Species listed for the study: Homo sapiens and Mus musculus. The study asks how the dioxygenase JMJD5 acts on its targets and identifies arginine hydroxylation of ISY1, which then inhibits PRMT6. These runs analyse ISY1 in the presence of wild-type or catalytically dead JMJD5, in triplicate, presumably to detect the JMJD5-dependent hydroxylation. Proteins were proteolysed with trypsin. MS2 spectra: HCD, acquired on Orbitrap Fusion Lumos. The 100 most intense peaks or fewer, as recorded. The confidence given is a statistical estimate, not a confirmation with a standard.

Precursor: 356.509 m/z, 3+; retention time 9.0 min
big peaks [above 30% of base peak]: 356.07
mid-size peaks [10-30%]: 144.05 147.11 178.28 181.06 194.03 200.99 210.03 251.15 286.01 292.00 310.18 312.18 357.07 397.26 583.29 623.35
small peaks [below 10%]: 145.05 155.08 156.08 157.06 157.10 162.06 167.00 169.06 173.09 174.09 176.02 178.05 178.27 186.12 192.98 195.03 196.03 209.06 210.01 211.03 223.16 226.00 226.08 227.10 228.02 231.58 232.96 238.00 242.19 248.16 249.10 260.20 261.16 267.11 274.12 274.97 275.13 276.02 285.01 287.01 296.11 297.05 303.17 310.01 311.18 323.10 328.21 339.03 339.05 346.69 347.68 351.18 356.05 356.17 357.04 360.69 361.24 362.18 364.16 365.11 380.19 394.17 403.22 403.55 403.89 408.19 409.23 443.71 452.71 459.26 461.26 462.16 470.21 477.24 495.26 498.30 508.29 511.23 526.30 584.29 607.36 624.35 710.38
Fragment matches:
147.11 y1
260.20 y2
397.26 y3
526.30 y4
623.35 y5
312.18 y5^2
710.38 y6
242.19 y2-H2O
508.29 y4-H2O
303.17 y5-H2O^2
346.69 y6-H2O^2
226.08 b2-H2O
624.35 y5 13C
Ranking:
#1 ENNSPEHLK, secure
Molecular formula: C44H70N14O17 | Matched intensity: 16% | Backbone bonds with an ion: 6 of 8 | Organism: Homo sapiens | Neutral mass: 1066.505 Da | Order taken from the database: E1-N3